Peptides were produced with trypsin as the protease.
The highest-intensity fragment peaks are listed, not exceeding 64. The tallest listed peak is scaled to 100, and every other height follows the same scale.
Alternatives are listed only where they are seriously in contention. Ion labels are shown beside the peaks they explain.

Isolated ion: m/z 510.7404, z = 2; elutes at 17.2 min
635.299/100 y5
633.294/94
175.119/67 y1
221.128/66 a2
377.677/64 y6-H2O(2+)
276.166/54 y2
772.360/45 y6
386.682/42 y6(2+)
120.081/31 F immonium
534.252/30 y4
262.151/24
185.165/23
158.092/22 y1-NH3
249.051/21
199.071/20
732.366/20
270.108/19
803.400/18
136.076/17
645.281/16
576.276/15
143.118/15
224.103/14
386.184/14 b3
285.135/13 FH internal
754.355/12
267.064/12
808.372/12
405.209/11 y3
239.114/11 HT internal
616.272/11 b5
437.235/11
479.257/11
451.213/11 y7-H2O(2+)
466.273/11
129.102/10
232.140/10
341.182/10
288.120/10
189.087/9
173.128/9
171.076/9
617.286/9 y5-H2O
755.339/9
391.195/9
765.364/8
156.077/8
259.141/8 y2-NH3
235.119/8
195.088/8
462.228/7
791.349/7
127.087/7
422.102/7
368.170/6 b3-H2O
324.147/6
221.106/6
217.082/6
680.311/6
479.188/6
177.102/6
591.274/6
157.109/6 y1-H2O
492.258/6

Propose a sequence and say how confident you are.
TFHTEETR (99%)

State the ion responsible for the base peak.
The peak at m/z 635.299 is assigned to y5, which represents the last 5 residues (TEETR), charge 1+.

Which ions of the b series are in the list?
b3 and b5.